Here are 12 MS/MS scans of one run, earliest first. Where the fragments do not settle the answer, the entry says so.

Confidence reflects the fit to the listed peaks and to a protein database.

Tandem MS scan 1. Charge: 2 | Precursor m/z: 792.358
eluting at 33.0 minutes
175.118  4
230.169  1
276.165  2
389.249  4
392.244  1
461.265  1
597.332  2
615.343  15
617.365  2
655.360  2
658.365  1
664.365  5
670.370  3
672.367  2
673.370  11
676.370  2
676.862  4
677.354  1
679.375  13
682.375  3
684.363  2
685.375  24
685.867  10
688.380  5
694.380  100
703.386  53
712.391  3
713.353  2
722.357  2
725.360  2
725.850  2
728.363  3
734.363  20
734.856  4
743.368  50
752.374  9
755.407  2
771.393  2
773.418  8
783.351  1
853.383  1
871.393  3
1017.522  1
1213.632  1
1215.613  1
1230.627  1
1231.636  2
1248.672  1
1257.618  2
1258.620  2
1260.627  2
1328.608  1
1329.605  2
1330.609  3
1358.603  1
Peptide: [+304.2071]-SS[+79.9663]RSS[+79.9663]PELTR 0.85; else [+304.2071]-S[+79.9663]SRSS[+79.9663]PELTR 0.10
Positional isomers that this scan does not fully resolve.
Explained intensity: 22%
Assignments (top candidate): {"y1": 175.118, "y2": 276.165, "y3": 389.249, "y5": 615.343, "b1": 392.244, "y5-H2O": 597.332, "y6-H3PO4": 684.363, "y7-H3PO4": 771.393, "b2-H3PO4": 461.265, "b3-H3PO4": 617.365, "b5-H3PO4": 871.393, "precursor-H3PO4²⁺": 743.368, "precursor-H2O²⁺": 783.351}

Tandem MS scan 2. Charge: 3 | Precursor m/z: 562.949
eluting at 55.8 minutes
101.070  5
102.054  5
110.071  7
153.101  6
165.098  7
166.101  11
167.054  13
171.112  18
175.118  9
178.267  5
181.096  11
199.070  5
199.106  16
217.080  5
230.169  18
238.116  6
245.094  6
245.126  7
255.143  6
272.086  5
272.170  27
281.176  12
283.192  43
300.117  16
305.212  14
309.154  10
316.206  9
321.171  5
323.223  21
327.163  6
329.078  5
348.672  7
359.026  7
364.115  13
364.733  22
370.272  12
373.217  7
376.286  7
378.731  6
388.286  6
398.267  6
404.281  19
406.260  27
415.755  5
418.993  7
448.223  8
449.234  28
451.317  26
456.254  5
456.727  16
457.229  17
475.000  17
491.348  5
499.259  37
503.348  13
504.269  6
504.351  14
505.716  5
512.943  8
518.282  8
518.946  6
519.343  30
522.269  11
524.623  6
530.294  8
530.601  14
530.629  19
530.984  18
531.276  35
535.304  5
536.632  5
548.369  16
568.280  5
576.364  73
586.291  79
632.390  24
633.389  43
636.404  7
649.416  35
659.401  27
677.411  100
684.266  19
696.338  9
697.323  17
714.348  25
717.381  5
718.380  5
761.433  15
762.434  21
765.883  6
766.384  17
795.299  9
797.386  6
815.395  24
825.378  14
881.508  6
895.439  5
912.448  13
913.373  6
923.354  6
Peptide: [+304.2071]-TLGTPTQSGS[+79.9663]TPR 0.80; else [+304.2071]-TLGTPTQSGST[+79.9663]PR 0.15
Positional isomers that this scan does not fully resolve.
Assignments (top candidate): {"y1": 175.118, "y2": 272.170, "y3": 373.217, "y6": 684.266, "y8": 913.373, "y9²⁺": 505.716, "b1": 406.260, "b2": 519.343, "b3": 576.364, "b4": 677.411, "y2-NH3": 255.143, "y5-H3PO4": 499.259, "y6-H3PO4": 586.291, "y7-H3PO4": 714.348, "y7-NH3": 795.299, "y8-H3PO4": 815.395, "y9-H3PO4": 912.448, "y9-H3PO4²⁺": 456.727, "b4-H2O": 659.401, "a2": 491.348, "a3": 548.369, "a4": 649.416, "precursor-H3PO4³⁺": 530.294, "internal-PTQ-H2O": 309.154, "internal-PTQ": 327.163, "Imm-Q": 101.070, "whole tag": 305.212, "y9-H3PO4²⁺ isotope": 457.229}

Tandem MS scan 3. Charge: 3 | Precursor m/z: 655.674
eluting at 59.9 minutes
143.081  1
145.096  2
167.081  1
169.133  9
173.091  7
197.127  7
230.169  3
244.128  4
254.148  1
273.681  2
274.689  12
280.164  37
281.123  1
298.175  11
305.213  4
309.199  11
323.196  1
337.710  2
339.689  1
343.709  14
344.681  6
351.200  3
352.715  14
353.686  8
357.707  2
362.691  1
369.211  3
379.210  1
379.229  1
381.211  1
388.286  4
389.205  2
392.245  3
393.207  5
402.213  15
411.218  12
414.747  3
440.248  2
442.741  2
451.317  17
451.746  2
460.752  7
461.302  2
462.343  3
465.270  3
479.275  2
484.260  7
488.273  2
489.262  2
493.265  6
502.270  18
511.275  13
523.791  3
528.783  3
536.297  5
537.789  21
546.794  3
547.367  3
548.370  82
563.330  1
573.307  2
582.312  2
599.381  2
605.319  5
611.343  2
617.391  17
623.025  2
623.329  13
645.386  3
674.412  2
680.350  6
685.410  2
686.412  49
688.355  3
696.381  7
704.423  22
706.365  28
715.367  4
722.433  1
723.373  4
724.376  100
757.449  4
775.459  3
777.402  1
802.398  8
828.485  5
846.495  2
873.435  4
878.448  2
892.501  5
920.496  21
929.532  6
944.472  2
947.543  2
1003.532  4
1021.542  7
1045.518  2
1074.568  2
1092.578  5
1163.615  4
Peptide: [+304.2071]-SSGSTPVTAASS[+79.9663]PK[+304.2071] 0.99
Explained intensity: 63%; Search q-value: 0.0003
Assignments: {"y1": 451.317, "y2": 548.370, "y2²⁺": 274.689, "y3": 715.367, "y4": 802.398, "y5": 873.435, "y6": 944.472, "y7": 1045.518, "b1": 392.245, "b2": 479.275, "b3": 536.297, "b4": 623.329, "b5": 724.376, "b7": 920.496, "b8": 1021.542, "b9": 1092.578, "b10": 1163.615, "y3-H3PO4": 617.391, "y3-H3PO4²⁺": 309.199, "y4-H3PO4": 704.423, "y4-H3PO4²⁺": 352.715, "y5-H3PO4": 775.459, "y6-H3PO4": 846.495, "y7-H3PO4": 947.543, "b4-H2O": 605.319, "b5-H2O": 706.365, "b8-H2O": 1003.532, "b9-H2O": 1074.568, "a5": 696.381, "a7": 892.501, "internal-AA": 143.081, "internal-TA-CO": 145.096, "internal-PV-CO": 169.133, "internal-TA": 173.091, "internal-PV": 197.127, "internal-TAA": 244.128, "internal-TPV-H2O": 280.164, "internal-TPV": 298.175, "internal-PVTA": 369.211, "internal-PVTAA": 440.248, "whole tag": 305.213}

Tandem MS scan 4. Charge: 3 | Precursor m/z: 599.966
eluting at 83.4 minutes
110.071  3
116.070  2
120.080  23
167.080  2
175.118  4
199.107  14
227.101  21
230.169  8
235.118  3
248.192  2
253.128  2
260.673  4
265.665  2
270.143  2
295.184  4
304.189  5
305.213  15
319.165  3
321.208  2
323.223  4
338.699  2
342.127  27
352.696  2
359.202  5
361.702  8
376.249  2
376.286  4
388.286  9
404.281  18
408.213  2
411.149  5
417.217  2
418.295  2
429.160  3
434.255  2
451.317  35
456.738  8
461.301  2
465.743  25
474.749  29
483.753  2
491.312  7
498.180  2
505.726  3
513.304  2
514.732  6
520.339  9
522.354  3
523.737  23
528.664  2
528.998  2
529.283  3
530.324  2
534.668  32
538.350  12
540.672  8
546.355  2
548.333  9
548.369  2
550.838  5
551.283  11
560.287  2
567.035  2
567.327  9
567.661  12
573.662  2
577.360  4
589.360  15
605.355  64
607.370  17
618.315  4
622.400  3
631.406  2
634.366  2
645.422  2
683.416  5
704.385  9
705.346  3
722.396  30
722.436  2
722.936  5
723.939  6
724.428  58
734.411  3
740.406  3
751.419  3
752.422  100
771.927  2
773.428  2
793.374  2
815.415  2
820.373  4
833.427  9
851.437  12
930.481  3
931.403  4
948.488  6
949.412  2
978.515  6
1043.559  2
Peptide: [+304.2071]-VSGGFPEDS[+79.9663]SK[+304.2071] 0.50; else [+304.2071]-VSGGFPEDSS[+79.9663]K[+304.2071] 0.50
Positional isomers that this scan does not fully resolve.
Assignments (top candidate): {"y1": 451.317, "y2": 538.350, "y3": 705.346, "y4": 820.373, "y5": 949.412, "y6²⁺": 523.737, "b1": 404.281, "b2": 491.312, "b3": 548.333, "b4": 605.355, "b5": 752.422, "b7": 978.515, "y2-H2O²⁺": 260.673, "y3-H3PO4": 607.370, "y3-H3PO4²⁺": 304.189, "y4-H3PO4": 722.396, "y4-H3PO4²⁺": 361.702, "y5-H3PO4": 851.437, "y5-H2O": 931.403, "y6-H3PO4": 948.488, "y6-H3PO4²⁺": 474.749, "y6-H2O²⁺": 514.732, "b3-H2O": 530.324, "b5-H2O": 734.411, "a1": 376.286, "a3": 520.339, "a4": 577.360, "a5": 724.428, "internal-PE-CO": 199.107, "internal-PE": 227.101, "internal-PED": 342.127, "Imm-F": 120.080, "whole tag": 305.213}

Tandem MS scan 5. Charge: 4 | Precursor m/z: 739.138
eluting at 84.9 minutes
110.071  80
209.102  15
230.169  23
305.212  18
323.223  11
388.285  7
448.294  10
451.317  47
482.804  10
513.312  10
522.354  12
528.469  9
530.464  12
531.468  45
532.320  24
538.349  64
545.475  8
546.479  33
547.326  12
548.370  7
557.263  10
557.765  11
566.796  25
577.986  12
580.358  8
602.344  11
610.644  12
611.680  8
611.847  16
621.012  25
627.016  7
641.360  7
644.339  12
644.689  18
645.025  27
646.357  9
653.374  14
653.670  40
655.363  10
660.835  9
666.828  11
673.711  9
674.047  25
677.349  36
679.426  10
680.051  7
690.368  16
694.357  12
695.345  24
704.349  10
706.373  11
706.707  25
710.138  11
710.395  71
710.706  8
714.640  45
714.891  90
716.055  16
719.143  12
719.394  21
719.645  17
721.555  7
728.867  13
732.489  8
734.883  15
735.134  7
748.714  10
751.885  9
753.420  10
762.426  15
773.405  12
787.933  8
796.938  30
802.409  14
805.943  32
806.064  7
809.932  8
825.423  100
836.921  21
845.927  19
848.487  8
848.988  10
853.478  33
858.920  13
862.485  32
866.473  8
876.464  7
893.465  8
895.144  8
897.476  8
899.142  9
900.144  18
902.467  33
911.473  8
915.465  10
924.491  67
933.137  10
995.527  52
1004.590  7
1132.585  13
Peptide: [+304.2071]-SAK[+304.2071]S[+79.9663]EESLTSLHAVDGDSK[+304.2071] 0.65; else [+304.2071]-S[+79.9663]AK[+304.2071]SEESLTSLHAVDGDSK[+304.2071] 0.35
Positional isomers that this scan does not fully resolve.
Assignments (top candidate): {"y1": 451.317, "y2": 538.349, "y3": 653.374, "y4": 710.395, "y5": 825.423, "y6": 924.491, "y7": 995.527, "y8": 1132.585, "y8²⁺": 566.796, "b3²⁺": 448.294, "b6²⁺": 660.835, "b7²⁺": 704.349, "b11²⁺": 911.473, "b12³⁺": 653.670, "b13³⁺": 677.349, "b15³⁺": 748.714, "b17³⁺": 806.064, "b4-H3PO4²⁺": 482.804, "b5-H3PO4²⁺": 547.326, "b6-H3PO4²⁺": 611.847, "b7-H3PO4²⁺": 655.363, "b7-H2O²⁺": 695.345, "b8-H2O²⁺": 751.885, "b9-H3PO4²⁺": 762.426, "b9-H2O²⁺": 802.409, "b10-H3PO4²⁺": 805.943, "b10-H2O²⁺": 845.927, "b11-H3PO4²⁺": 862.485, "b11-H2O²⁺": 902.467, "precursor-H3PO4⁴⁺": 714.640, "precursor-NH3⁴⁺": 734.883, "internal-HA": 209.102, "Imm-H": 110.071, "whole tag": 305.212, "precursor-H3PO4⁴⁺ isotope": 714.891, "precursor-NH3⁴⁺ isotope": 735.134}

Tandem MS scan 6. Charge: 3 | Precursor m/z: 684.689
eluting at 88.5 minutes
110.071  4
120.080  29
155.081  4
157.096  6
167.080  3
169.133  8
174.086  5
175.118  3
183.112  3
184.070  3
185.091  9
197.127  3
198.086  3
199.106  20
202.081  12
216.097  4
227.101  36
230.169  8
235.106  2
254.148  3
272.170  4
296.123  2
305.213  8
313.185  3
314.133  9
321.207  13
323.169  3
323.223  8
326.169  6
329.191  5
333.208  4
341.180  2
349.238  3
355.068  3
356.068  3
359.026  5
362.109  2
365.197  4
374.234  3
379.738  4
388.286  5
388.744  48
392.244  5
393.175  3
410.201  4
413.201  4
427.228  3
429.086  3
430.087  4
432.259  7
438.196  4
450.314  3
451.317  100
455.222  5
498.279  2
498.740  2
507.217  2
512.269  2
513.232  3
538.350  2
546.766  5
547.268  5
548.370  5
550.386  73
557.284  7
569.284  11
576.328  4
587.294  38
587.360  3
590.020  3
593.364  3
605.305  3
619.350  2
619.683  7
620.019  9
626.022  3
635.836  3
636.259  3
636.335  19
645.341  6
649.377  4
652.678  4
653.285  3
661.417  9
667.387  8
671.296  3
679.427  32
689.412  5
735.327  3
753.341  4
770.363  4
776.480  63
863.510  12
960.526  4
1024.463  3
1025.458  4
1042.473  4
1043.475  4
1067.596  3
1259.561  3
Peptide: NSGPVSEVNTGFSPEVK[+304.2071] 0.99
Explained intensity: 66%
Assignments: {"y1": 451.317, "y2": 550.386, "y3": 679.427, "y4": 776.480, "y4²⁺": 388.744, "y5": 863.510, "y5²⁺": 432.259, "y7": 1067.596, "b2": 202.081, "b5": 455.222, "b7": 671.296, "b8": 770.363, "b11": 1042.473, "y3-H2O": 661.417, "y4-H2O²⁺": 379.738, "b2-H2O": 184.070, "b5-NH3": 438.196, "b7-H2O": 653.285, "b8-NH3": 753.341, "b11-H2O": 1024.463, "a2": 174.086, "a5": 427.228, "internal-GP": 155.081, "internal-SP-CO": 157.096, "internal-SP-H2O": 167.080, "internal-PV-CO": 169.133, "internal-SP": 185.091, "internal-PV": 197.127, "internal-NT-H2O": 198.086, "internal-PE-CO": 199.106, "internal-NT": 216.097, "internal-PE": 227.101, "internal-FS": 235.106, "internal-GPV": 254.148, "internal-SPE-H2O": 296.123, "internal-SPE": 314.133, "internal-PEV": 326.169, "internal-SGPV": 341.180, "internal-TGFS": 393.175, "internal-PVSE": 413.201, "internal-PVSEV": 512.269, "Imm-F": 120.080, "whole tag": 305.213, "b11 isotope": 1043.475}

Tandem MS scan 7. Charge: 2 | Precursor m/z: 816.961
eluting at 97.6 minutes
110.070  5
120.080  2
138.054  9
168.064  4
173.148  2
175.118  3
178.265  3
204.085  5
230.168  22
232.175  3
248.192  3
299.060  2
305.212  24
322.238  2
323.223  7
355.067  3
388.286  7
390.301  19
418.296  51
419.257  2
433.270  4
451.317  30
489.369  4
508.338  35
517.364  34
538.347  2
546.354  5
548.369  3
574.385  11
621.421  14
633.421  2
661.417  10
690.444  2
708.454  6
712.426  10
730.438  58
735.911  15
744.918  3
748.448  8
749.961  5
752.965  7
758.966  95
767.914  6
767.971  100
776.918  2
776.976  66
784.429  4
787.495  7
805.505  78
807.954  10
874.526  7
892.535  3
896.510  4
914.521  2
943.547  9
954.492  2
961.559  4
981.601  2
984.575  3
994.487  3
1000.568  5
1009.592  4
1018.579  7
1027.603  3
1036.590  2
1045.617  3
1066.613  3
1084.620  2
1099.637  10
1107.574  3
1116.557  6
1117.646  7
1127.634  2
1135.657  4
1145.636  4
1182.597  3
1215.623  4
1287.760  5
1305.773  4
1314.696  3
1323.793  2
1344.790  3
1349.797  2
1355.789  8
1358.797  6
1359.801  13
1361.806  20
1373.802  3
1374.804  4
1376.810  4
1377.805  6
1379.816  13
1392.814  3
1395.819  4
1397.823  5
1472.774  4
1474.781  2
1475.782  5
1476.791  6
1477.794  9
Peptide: [+304.2071]-LVGSS[+79.9663]PSLGK[+304.2071] 0.98
Explained intensity: 52%
Assignments: {"y1": 451.317, "y2": 508.338, "y3": 621.421, "y4": 708.454, "y5": 805.505, "y8": 1116.557, "y9": 1215.623, "b1": 418.296, "b2": 517.364, "b3": 574.385, "b4": 661.417, "b9": 1182.597, "y4-H2O": 690.444, "y5-H2O": 787.495, "y6-H3PO4": 874.526, "y6-H2O": 954.492, "y7-H3PO4": 961.559, "y8-H3PO4": 1018.579, "y9-H3PO4": 1117.646, "b5-H3PO4": 730.438, "b7-H3PO4": 914.521, "b7-H2O": 994.487, "b8-H3PO4": 1027.603, "b8-H2O": 1107.574, "b9-H3PO4": 1084.620, "a1": 390.301, "a2": 489.369, "a4": 633.421, "precursor-H3PO4²⁺": 767.971, "precursor-H2O²⁺": 807.954, "whole tag": 305.212}

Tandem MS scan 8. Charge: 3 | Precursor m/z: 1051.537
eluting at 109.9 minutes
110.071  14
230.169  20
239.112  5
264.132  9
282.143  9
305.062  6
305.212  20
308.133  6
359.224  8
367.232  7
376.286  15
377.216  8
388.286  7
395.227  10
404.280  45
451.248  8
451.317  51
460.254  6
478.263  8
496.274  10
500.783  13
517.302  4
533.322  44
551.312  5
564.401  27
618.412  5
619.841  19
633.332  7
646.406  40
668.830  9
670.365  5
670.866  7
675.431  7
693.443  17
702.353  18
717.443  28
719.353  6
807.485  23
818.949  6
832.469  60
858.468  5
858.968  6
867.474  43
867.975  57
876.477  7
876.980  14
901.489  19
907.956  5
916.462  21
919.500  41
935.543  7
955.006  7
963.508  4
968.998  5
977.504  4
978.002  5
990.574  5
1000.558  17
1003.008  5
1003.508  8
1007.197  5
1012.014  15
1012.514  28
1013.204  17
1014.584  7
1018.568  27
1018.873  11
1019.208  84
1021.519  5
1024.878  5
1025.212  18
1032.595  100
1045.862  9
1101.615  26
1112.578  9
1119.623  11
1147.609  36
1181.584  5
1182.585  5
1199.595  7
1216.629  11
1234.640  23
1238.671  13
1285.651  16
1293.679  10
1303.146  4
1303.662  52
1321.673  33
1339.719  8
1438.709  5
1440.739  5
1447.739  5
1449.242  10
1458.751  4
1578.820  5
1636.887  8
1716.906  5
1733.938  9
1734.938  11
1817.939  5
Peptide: [+304.2071]-VELADSVESSPPSITHS[+79.9663]PQNELK[+304.2071] 0.99
Explained intensity: 76%; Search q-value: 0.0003
Assignments: {"y1": 451.317, "y2": 564.401, "y3": 693.443, "y4": 807.485, "y5": 935.543, "y6": 1032.595, "y7": 1199.595, "y8²⁺": 668.830, "y9²⁺": 719.353, "y13²⁺": 916.462, "b1": 404.280, "b2": 533.322, "b3": 646.406, "b4": 717.443, "b5": 832.469, "b6": 919.500, "b7": 1018.568, "b8": 1147.609, "b9": 1234.640, "b10": 1321.673, "b16²⁺": 977.504, "y3-H2O": 675.431, "y6-H2O": 1014.584, "y7-H3PO4": 1101.615, "y7-H2O": 1181.584, "y7-H3PO4²⁺": 551.312, "y8-H3PO4": 1238.671, "y8-H3PO4²⁺": 619.841, "y9-H3PO4": 1339.719, "y9-H3PO4²⁺": 670.365, "y12-H3PO4": 1636.887, "y12-H3PO4²⁺": 818.949, "y13-H3PO4": 1733.938, "y13-H3PO4²⁺": 867.474, "y13-NH3²⁺": 907.956, "b6-H2O": 901.489, "b7-H2O": 1000.558, "b9-H2O": 1216.629, "b10-H2O": 1303.662, "b17-H3PO4²⁺": 1012.014, "a1": 376.286, "a3": 618.412, "a7": 990.574, "a8": 1119.623, "a10": 1293.679, "precursor-H3PO4³⁺": 1018.873, "precursor-NH3³⁺": 1045.862, "internal-TH": 239.112, "internal-SPP-H2O": 264.132, "internal-SPP": 282.143, "internal-HS[+79.9663]": 305.062, "internal-PPSI": 395.227, "internal-PPSIT": 496.274, "internal-PPSITH": 633.332, "Imm-H": 110.071, "whole tag": 305.212, "y9-H3PO4²⁺ isotope": 670.866, "y13-H3PO4²⁺ isotope": 867.975, "b16²⁺ isotope": 978.002, "b17-H3PO4²⁺ isotope": 1012.514, "y7-H2O isotope": 1182.585, "y13-H3PO4 isotope": 1734.938}

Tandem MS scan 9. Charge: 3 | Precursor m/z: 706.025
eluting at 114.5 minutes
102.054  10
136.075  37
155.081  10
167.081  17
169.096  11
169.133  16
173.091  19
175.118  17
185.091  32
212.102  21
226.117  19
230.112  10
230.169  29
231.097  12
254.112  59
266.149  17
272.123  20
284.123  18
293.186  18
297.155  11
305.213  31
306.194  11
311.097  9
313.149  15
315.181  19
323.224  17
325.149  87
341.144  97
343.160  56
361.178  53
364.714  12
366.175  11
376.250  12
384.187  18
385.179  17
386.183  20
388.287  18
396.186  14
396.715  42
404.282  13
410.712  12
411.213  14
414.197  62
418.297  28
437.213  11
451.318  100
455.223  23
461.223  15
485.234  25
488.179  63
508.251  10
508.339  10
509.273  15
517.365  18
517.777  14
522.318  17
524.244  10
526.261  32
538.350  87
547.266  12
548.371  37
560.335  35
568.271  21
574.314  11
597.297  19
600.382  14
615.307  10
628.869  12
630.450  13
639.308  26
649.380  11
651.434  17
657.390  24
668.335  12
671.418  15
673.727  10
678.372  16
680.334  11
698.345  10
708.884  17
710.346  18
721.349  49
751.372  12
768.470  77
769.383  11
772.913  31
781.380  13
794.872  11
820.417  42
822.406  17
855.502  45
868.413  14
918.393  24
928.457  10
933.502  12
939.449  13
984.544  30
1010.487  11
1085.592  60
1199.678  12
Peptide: [+304.2071]-EAS[+79.9663]M[+15.9949]VITESPAALQLR 0.95
Explained intensity: 19%; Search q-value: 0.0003
Assignments: {"y1": 175.118, "y5": 600.382, "y6": 671.418, "y7": 768.470, "y8": 855.502, "y9": 984.544, "y10": 1085.592, "y12²⁺": 649.380, "b5": 918.393, "b3-H3PO4": 574.314, "b4-H3PO4": 721.349, "b5-H3PO4": 820.417, "b6-H3PO4": 933.502, "Imm-E": 102.054, "whole tag": 305.213}

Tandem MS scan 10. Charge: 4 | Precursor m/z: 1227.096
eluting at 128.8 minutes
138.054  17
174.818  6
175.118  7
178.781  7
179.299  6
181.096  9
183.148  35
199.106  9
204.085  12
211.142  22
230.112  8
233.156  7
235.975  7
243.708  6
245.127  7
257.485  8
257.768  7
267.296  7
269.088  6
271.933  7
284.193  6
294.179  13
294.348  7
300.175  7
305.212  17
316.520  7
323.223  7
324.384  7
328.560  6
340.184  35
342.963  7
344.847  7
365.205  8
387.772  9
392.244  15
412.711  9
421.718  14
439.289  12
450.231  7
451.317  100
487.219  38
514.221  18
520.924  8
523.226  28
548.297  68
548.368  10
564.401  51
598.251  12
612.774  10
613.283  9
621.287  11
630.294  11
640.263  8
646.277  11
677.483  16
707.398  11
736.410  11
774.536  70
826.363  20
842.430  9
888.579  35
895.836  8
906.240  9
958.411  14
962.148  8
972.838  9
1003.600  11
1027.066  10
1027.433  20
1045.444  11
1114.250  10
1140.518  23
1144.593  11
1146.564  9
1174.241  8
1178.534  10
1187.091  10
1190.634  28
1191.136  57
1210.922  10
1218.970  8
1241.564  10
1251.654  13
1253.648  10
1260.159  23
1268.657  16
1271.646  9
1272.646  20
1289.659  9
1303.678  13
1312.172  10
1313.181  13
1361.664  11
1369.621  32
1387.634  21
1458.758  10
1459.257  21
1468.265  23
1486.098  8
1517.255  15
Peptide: [+304.2071]-SSS[+79.9663]PTNSLTQPIEM[+15.9949]PTLSSS[+79.9663]PTEERPTVGPGQQDNPLLK[+304.2071] 0.50; else [+304.2071]-SS[+79.9663]SPTNSLTQPIEM[+15.9949]PTLSSS[+79.9663]PTEERPTVGPGQQDNPLLK[+304.2071] 0.15; else [+304.2071]-SSS[+79.9663]PTNSLTQPIEM[+15.9949]PTLSS[+79.9663]SPTEERPTVGPGQQDNPLLK[+304.2071] 0.10
Positional isomers that this scan does not fully resolve.
Assignments (top candidate): {"y1": 451.317, "y2": 564.401, "y3": 677.483, "y4": 774.536, "y4²⁺": 387.772, "y5": 888.579, "y6": 1003.600, "y10²⁺": 707.398, "y16²⁺": 1027.066, "y19²⁺": 1190.634, "b1": 392.244, "b3": 646.277, "b6": 958.411, "b7": 1045.444, "b10": 1387.634, "y21-H3PO4²⁺": 1268.657, "y22-H3PO4²⁺": 1312.172, "b3-H3PO4": 548.297, "b5-H2O": 826.363, "b7-H2O": 1027.433, "b8-H2O": 1140.518, "b9-H2O": 1241.564, "b10-H3PO4": 1289.659, "b10-H2O": 1369.621, "internal-PT-H2O": 181.096, "internal-PI-CO": 183.148, "internal-PT": 199.106, "internal-PI": 211.142, "internal-TQ": 230.112, "internal-PIE": 340.184, "internal-PIEM[+15.9949]": 487.219, "internal-PGQQDN": 640.263, "whole tag": 305.212, "y19²⁺ isotope": 1191.136}

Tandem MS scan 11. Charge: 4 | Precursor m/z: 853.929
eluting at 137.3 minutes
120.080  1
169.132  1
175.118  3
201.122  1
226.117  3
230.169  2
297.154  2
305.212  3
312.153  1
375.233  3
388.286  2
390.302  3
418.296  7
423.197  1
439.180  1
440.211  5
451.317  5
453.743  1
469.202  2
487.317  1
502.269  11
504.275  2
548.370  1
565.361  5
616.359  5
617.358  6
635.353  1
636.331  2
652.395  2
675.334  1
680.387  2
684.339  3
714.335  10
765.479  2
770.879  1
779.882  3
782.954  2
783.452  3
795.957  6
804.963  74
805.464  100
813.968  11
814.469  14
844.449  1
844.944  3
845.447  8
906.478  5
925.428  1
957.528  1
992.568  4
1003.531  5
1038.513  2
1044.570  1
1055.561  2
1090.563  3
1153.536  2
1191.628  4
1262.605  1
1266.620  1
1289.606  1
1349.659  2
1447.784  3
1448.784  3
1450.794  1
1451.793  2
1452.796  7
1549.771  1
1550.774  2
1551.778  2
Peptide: [+304.2071]-S[+79.9663]IEPGGIDITLSSSLPQAGDSPPEDNK[+304.2071] 0.90
Explained intensity: 20%; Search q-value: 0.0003
Assignments: {"y1": 451.317, "y2": 565.361, "y3": 680.387, "y5": 906.478, "y5²⁺": 453.743, "y6": 1003.531, "y6²⁺": 502.269, "y7": 1090.563, "y9": 1262.605, "y12²⁺": 779.882, "b3": 714.335, "b6": 925.428, "b7": 1038.513, "b8": 1153.536, "b9": 1266.620, "y12-H2O²⁺": 770.879, "b2-H3PO4": 487.317, "b3-H3PO4": 616.359, "b8-H3PO4": 1055.561, "b10-H2O": 1349.659, "b12-H2O": 1549.771, "whole tag": 305.212, "b12-H2O isotope": 1550.774, "b12-H2O 2nd isotope": 1551.778}

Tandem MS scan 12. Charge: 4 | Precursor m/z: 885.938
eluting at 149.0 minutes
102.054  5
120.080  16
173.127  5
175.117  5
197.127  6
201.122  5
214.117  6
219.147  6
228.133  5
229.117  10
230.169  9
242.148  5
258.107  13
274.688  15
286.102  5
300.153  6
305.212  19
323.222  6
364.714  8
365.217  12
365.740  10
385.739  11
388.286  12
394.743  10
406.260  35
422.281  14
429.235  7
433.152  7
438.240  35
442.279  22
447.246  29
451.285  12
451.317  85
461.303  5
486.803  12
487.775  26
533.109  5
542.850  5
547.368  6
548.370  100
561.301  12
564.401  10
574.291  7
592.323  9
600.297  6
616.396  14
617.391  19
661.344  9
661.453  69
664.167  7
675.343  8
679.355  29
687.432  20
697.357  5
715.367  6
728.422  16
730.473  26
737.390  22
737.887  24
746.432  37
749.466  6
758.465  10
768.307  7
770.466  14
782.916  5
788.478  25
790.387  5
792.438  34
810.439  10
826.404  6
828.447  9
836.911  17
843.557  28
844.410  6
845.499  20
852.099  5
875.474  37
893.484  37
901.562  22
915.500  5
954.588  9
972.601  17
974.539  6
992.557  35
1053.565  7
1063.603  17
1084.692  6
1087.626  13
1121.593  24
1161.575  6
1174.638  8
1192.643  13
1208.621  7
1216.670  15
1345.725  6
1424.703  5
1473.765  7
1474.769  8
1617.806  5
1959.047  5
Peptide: [+304.2071]-TGESLTVESTDLNDSAVNIEAFVES[+79.9663]PK[+304.2071] 0.99
Explained intensity: 46%; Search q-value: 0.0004
Assignments: {"y1": 451.317, "y2": 548.370, "y2²⁺": 274.688, "y3": 715.367, "y4": 844.410, "y7": 1161.575, "b1": 406.260, "b3": 592.323, "b4": 679.355, "b5": 792.438, "b6": 893.484, "b7": 992.557, "b8": 1121.593, "b9": 1208.621, "b11": 1424.703, "y3-H3PO4": 617.391, "y3-H2O": 697.357, "y4-H3PO4": 746.432, "y4-H2O": 826.404, "y5-H3PO4": 845.499, "y7-H3PO4": 1063.603, "y8-H3PO4": 1192.643, "b4-H2O": 661.344, "b6-H2O": 875.474, "b7-H2O": 974.539, "internal-SL-CO": 173.127, "internal-SL": 201.122, "internal-VN": 214.117, "internal-LN": 228.133, "internal-VE": 229.117, "internal-ESTD": 433.152, "Imm-E": 102.054, "Imm-F": 120.080, "whole tag": 305.212}

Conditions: Proteolysis was carried out with trypsin. Fragmentation: HCD.